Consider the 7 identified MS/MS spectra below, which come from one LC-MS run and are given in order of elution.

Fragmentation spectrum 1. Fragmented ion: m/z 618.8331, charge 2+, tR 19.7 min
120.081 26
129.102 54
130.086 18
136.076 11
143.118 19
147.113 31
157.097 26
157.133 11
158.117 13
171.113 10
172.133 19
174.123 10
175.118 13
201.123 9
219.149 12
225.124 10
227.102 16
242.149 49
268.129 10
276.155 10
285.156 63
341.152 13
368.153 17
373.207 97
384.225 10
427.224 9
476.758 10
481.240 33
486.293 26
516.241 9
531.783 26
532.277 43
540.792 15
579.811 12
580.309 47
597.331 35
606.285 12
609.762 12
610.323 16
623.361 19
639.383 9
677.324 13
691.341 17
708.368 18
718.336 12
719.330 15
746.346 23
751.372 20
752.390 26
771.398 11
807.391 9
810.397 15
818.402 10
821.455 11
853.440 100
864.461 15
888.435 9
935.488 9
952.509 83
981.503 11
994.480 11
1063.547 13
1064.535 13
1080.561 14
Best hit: (carb)-LQVTEHLPEK
Posterior probability: 99%
Could also be: none in contention
Annotation: 129.102 is a1, 130.086 is y1-NH3, 147.113 is y1, 157.097 is b1, 201.123 is internal VT, 227.102 is internal PE, 268.129 is b2-NH3, 276.155 is y2, 285.156 is b2, 368.153 is internal TEH, 373.207 is y3, 384.225 is b3, 427.224 is y7^2+, 476.758 is y8^2+, 481.240 is internal TEHL, 486.293 is y4, 531.783 is y9-H2O^2+, 532.277 is y9-NH3^2+, 540.792 is y9^2+, 610.323 is precursor-NH3^2+, 751.372 is b6, 752.390 is y6, 853.440 is y7, 864.461 is b7, 935.488 is y8-NH3, 952.509 is y8, 1063.547 is y9-NH3, 1080.561 is y9

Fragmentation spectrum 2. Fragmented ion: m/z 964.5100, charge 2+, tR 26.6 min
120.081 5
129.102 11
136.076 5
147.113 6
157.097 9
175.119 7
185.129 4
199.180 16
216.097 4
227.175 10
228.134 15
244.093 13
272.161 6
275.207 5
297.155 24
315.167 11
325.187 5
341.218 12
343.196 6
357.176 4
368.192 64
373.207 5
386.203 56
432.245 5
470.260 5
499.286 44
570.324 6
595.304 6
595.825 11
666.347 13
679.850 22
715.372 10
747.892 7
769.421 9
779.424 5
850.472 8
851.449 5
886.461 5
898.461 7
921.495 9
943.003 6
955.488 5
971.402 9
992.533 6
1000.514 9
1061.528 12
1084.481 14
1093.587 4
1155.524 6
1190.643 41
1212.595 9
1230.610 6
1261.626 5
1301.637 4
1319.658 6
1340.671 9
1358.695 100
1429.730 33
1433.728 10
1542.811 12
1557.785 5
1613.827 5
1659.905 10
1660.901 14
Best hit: (carb)-LASALAPSIYEHEDIKK
Posterior probability: 99%
Could also be: none in contention
Annotation: 129.102 is a1, 136.076 is Y immonium, 147.113 is y1, 157.097 is b1, 185.129 is internal AL, 228.134 is b2, 272.161 is internal SAL, 275.207 is y2, 297.155 is b3-H2O, 315.167 is b3, 343.196 is internal ASAL, 368.192 is b4-H2O, 386.203 is b4, 499.286 is b5, 570.324 is b6, 679.850 is y11^2+, 715.372 is y12^2+, 769.421 is y6, 886.461 is y16^2+, 898.461 is y7, 1061.528 is y8, 1340.671 is y11-H2O, 1358.695 is y11, 1429.730 is y12, 1542.811 is y13

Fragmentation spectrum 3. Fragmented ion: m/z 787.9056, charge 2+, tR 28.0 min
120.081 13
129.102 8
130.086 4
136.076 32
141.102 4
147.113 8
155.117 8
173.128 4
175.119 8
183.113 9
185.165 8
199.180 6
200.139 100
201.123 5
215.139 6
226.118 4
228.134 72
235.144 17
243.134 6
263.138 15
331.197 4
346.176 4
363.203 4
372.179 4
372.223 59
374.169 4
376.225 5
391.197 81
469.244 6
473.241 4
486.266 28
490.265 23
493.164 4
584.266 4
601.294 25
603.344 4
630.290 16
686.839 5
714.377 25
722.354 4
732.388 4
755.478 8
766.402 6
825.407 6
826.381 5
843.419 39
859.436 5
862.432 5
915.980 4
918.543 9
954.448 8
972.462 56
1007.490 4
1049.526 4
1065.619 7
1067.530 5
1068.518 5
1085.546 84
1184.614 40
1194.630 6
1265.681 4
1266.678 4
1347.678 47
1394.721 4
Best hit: NIYVLQ(deam)ELDNPGAK
Posterior probability: 99%
Could also be: none in contention
Annotation: 129.102 is y1-H2O, 130.086 is y1-NH3, 136.076 is Y immonium, 147.113 is y1, 200.139 is a2, 201.123 is y2-NH3, 215.139 is internal LQ(deam)-CO, 226.118 is internal PGA, 228.134 is b2, 235.144 is internal YV-CO, 243.134 is internal LQ(deam), 263.138 is internal YV, 363.203 is a3, 372.179 is internal LQ(deam)E, 372.223 is y4, 374.169 is b3-NH3, 376.225 is internal IYV, 391.197 is b3, 469.244 is y5-NH3, 473.241 is b4-NH3, 486.266 is y5, 490.265 is b4, 584.266 is y6-NH3, 601.294 is y6, 603.344 is b5, 714.377 is y7, 732.388 is b6, 825.407 is y8-H2O, 843.419 is y8, 954.448 is y9-H2O, 972.462 is y9, 1067.530 is y10-H2O, 1068.518 is y10-NH3, 1085.546 is y10, 1184.614 is y11, 1347.678 is y12

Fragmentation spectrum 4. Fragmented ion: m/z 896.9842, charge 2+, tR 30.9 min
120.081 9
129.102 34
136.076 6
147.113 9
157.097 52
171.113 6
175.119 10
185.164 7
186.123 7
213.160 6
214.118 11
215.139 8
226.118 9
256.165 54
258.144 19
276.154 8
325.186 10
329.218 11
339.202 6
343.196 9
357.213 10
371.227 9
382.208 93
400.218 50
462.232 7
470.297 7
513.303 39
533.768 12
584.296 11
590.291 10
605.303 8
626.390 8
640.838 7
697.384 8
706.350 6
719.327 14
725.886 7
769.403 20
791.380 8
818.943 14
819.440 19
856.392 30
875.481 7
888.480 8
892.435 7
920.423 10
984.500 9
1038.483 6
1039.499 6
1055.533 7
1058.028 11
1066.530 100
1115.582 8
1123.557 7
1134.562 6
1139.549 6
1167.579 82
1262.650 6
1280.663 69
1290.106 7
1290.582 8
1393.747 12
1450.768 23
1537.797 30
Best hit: (carb)-IVSGIITPIHEQWEK
Posterior probability: 99%
Could also be: none in contention
Annotation: 129.102 is a1, 147.113 is y1, 157.097 is b1, 171.113 is internal GI, 215.139 is internal IT, 256.165 is b2, 258.144 is y2-H2O, 276.154 is y2, 325.186 is b3-H2O, 343.196 is b3, 357.213 is internal VSGI, 371.227 is internal SGII, 382.208 is b4-H2O, 400.218 is b4, 462.232 is y3, 513.303 is b5, 533.768 is y8^2+, 584.296 is y9^2+, 590.291 is y4, 605.303 is internal PIHEQ, 626.390 is b6, 640.838 is y10^2+, 725.886 is y12^2+, 769.403 is y13^2+, 791.380 is internal PIHEQW, 818.943 is y14^2+, 819.440 is y14^2+ isotope, 856.392 is y6, 1066.530 is y8, 1167.579 is y9, 1262.650 is y10-H2O, 1280.663 is y10, 1393.747 is y11, 1450.768 is y12, 1537.797 is y13

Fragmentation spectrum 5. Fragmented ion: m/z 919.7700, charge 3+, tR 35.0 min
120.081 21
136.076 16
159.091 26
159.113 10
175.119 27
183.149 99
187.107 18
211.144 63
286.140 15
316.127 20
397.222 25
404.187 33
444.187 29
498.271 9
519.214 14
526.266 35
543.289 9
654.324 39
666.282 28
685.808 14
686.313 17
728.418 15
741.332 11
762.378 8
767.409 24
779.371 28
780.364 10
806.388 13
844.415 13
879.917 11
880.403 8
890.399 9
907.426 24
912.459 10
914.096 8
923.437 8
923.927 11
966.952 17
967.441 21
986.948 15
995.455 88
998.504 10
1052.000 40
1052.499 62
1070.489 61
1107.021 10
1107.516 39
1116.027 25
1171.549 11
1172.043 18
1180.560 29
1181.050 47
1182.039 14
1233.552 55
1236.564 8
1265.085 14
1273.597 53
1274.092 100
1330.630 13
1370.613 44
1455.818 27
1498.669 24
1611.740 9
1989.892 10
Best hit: PIWEQIGSSFIQHYYQLFDNDR picked at isotope +1
Posterior probability: 90%
Could also be: none in contention
Annotation: 120.081 is F immonium, 136.076 is Y immonium, 159.091 is W immonium, 175.119 is y1, 183.149 is a2, 211.144 is b2, 316.127 is internal WE, 397.222 is b3, 404.187 is y3, 444.187 is internal WEQ, 498.271 is a4, 519.214 is y4, 526.266 is b4, 654.324 is b5, 666.282 is y5, 685.808 is y10^2+, 686.313 is y10^2+ isotope, 741.332 is y11-NH3^2+, 762.378 is b13^2+, 767.409 is b6, 779.371 is y6, 806.388 is y12^2+, 879.917 is y13^2+, 890.399 is y7-NH3, 907.426 is y7, 923.437 is y14^2+, 966.952 is y15^2+, 986.948 is y16-NH3^2+, 995.455 is y16^2+, 998.504 is b9, 1052.000 is y17^2+, 1052.499 is y17^2+ isotope, 1070.489 is y8, 1107.021 is y18-H2O^2+, 1107.516 is y18-NH3^2+, 1116.027 is y18^2+, 1171.549 is y19-H2O^2+, 1172.043 is y19-NH3^2+, 1180.560 is y19^2+, 1233.552 is y9, 1265.085 is y20-NH3^2+, 1273.597 is y20^2+, 1274.092 is y20^2+ isotope, 1370.613 is y10, 1498.669 is y11, 1611.740 is y12, 1989.892 is y16

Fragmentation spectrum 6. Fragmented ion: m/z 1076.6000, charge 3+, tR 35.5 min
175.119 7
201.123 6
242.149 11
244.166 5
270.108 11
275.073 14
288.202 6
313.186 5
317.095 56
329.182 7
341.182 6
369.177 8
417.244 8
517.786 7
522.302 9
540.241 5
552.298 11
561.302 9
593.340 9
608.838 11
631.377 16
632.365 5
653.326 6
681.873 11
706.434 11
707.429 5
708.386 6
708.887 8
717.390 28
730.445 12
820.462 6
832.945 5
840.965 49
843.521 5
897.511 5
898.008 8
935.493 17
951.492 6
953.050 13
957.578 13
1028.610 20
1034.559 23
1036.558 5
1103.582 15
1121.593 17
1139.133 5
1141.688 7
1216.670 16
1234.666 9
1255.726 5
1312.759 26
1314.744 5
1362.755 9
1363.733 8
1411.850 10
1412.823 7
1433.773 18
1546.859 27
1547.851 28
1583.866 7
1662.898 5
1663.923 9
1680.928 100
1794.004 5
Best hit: SLAHLALNDVSLQALPGDVGNLANLVTLELR picked at isotope +1
Posterior probability: 90%
Could also be: none in contention
Annotation: 175.119 is y1, 201.123 is b2, 242.149 is internal LQ, 244.166 is a3, 270.108 is internal PGD, 288.202 is y2, 313.186 is internal LQA, 329.182 is internal SLQ, 369.177 is internal PGDV, 417.244 is y3, 517.786 is b10^2+, 522.302 is b5, 540.241 is internal PGDVGN, 552.298 is b11-H2O^2+, 561.302 is b11^2+, 593.340 is b6, 608.838 is b12-H2O^2+, 631.377 is y5, 681.873 is b13^2+, 706.434 is b7, 708.386 is b14-H2O^2+, 708.887 is b14-H2O^2+ isotope, 717.390 is b14^2+, 730.445 is y6, 820.462 is b8, 840.965 is y16^2+, 843.521 is y7, 897.511 is y17^2+, 898.008 is y17^2+ isotope, 935.493 is b9, 957.578 is y8, 1028.610 is y9, 1034.559 is b10, 1103.582 is b11-H2O, 1121.593 is b11, 1141.688 is y10, 1216.670 is b12-H2O, 1234.666 is b12, 1255.726 is y11, 1312.759 is y12, 1433.773 is b14, 1546.859 is b15, 1547.851 is b15 isotope, 1583.866 is y15, 1662.898 is y16-H2O, 1680.928 is y16, 1794.004 is y17

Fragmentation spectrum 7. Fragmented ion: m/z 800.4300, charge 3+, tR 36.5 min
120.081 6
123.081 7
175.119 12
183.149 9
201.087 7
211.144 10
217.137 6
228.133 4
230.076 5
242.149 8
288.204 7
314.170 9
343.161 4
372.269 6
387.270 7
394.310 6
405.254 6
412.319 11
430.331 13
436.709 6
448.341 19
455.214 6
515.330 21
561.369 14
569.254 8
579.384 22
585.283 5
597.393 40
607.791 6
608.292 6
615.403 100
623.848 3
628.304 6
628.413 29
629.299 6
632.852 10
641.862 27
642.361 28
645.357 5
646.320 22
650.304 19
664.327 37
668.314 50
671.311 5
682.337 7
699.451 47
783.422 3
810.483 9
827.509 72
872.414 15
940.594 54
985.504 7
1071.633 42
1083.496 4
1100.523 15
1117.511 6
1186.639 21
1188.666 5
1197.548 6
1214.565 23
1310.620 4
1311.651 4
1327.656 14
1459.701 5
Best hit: PLFSSNPELDNLMIQAIQVLR picked at isotope +1
Posterior probability: 90%
Could also be: none in contention
Annotation: 120.081 is F immonium, 175.119 is y1, 183.149 is a2, 211.144 is b2, 228.133 is internal NL, 230.076 is internal DN, 242.149 is internal IQ, 288.204 is y2, 343.161 is internal LDN, 387.270 is y3, 455.214 is internal PELD, 515.330 is y4, 569.254 is internal PELDN, 628.304 is b6-H2O, 628.413 is y5, 629.299 is b6-NH3, 646.320 is b6, 682.337 is internal PELDNL, 699.451 is y6, 810.483 is y7-NH3, 827.509 is y7, 872.414 is b8, 940.594 is y8, 985.504 is b9, 1071.633 is y9, 1083.496 is b10-NH3, 1100.523 is b10, 1197.548 is b11-NH3, 1214.565 is b11, 1310.620 is b12-NH3, 1327.656 is b12

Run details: The origin of the sample is Homo sapiens. The sample: run type: fraction series; strain: HEK293; material: cells; fraction: 06. The digestion used trypsin. Tandem mass spectra were obtained by HCD.